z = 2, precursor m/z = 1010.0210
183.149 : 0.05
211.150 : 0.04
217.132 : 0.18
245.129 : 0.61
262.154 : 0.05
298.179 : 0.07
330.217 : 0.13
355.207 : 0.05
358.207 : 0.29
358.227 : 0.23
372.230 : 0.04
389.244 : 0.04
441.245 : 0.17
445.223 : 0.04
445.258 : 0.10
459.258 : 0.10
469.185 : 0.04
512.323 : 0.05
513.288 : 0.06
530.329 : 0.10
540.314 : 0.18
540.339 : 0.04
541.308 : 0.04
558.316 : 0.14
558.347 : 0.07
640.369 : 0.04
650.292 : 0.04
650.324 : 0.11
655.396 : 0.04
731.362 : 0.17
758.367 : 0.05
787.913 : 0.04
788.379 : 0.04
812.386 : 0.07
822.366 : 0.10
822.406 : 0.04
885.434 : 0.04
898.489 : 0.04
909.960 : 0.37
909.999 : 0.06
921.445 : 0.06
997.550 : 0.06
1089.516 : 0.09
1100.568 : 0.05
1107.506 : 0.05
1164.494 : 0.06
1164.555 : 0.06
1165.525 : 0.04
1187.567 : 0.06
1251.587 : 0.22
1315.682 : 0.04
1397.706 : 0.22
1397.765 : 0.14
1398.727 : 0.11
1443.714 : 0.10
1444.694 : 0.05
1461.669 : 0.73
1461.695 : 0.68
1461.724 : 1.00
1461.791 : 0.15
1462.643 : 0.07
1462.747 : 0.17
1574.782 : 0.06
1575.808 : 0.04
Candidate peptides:
* TVPFIPISGWVGDNM(+15.99)LEK	0.99
Modified residues: oxidation on M15
Theoretical neutral mass: 2018.0183 Da
Cleavages seen: 12 of 17
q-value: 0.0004
Source protein: Translation elongation factor 1-alpha (D915_010914, A0A4E0QUC0)
Location: 220-237
Precursor neutral mass: 2018.027 Da
Residues whose order the peaks leave open: T1-V2, G12-D13, N14-M15, L16-K18
What each peak is:
183.149 : 0.05 <?>
211.150 : 0.04 <?>
217.132 : 0.18 <?>
245.129 : 0.61 <?>
262.154 : 0.05 <?>
298.179 : 0.07 <b3>
330.217 : 0.13 <?>
355.207 : 0.05 <?>
358.207 : 0.29 <?>
358.227 : 0.23 <?>
372.230 : 0.04 <?>
389.244 : 0.04 <y3>
441.245 : 0.17 <?>
445.223 : 0.04 <?>
445.258 : 0.10 <?>
459.258 : 0.10 <?>
469.185 : 0.04 <?>
512.323 : 0.05 <?>
513.288 : 0.06 <?>
530.329 : 0.10 <?>
540.314 : 0.18 <b5-18>
540.339 : 0.04 <?>
541.308 : 0.04 <?>
558.316 : 0.14 <?>
558.347 : 0.07 <?>
640.369 : 0.04 <?>
650.292 : 0.04 <?>
650.324 : 0.11 <y5>
655.396 : 0.04 <b6>
731.362 : 0.17 <y13^2>
758.367 : 0.05 <?>
787.913 : 0.04 <y14^2>
788.379 : 0.04 <?>
812.386 : 0.07 <?>
822.366 : 0.10 <y7>
822.406 : 0.04 <?>
885.434 : 0.04 <?>
898.489 : 0.04 <?>
909.960 : 0.37 <y16^2>
909.999 : 0.06 <?>
921.445 : 0.06 <y8>
997.550 : 0.06 <?>
1089.516 : 0.09 <y9-18>
1100.568 : 0.05 <?>
1107.506 : 0.05 <y9>
1164.494 : 0.06 <?>
1164.555 : 0.06 <y10>
1165.525 : 0.04 <?>
1187.567 : 0.06 <?>
1251.587 : 0.22 <y11>
1315.682 : 0.04 <?>
1397.706 : 0.22 <?>
1397.765 : 0.14 <?>
1398.727 : 0.11 <?>
1443.714 : 0.10 <y13-18>
1444.694 : 0.05 <y13-17>
1461.669 : 0.73 <?>
1461.695 : 0.68 <y13>
1461.724 : 1.00 <?>
1461.791 : 0.15 <?>
1462.643 : 0.07 <?>
1462.747 : 0.17 <?>
1574.782 : 0.06 <y14>
1575.808 : 0.04 <?>

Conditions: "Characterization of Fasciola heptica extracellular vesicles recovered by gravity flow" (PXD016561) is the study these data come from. The specimen is from Fasciola hepatica. Recorded for this sample: material: extracellular vesicles from excretory-secretory products; time: adult stage, 5 h culture; extract: gravity flow dialysis isolation. Digest: trypsin.